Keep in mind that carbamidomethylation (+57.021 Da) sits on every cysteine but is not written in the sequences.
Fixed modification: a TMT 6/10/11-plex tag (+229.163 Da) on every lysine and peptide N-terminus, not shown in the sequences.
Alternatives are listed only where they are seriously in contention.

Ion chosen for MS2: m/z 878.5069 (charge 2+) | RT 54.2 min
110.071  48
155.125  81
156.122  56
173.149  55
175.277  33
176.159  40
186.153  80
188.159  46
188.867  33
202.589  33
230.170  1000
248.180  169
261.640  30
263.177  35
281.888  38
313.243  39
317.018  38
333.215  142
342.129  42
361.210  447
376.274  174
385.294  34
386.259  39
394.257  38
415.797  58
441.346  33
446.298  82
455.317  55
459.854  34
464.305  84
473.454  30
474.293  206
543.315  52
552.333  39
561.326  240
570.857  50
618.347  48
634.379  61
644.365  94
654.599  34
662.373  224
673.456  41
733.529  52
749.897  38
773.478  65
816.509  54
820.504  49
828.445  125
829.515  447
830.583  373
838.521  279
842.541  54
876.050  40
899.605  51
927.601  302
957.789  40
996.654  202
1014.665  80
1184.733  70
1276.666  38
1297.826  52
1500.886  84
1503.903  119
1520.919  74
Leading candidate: MISTPS(ph)PKK, secure
Formula: C67[13C]12H138N14[15N]3O22PS; Precursor error: +1.0 ppm; Matched intensity: 60%; Cleavages seen: 7 of 8; Observed mass: 1754.999 Da
Peak annotations: 230.17 (tag ion), 333.22 (a1), 361.21 (b1), 376.27 (y1), 446.30 (a2), 455.32 (PK internal), 474.29 (b2), 543.32 (b3-H2O), 561.33 (b3), 634.38 (a4), 644.37 (b4-H2O), 662.37 (b4), 733.53 (y2), 828.45 (b6-H3PO4), 829.52 (prec-H3PO4++), 830.58 (y3), 899.61 (y4-H3PO4), 996.65 (y5-H3PO4), 1184.73 (y7-H3PO4), 1297.83 (y8-H3PO4)

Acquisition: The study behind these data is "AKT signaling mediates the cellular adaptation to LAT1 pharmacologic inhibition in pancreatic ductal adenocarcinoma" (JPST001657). Taxonomy: Homo sapiens. The digesting enzyme was trypsin. Data were collected on Q Exactive.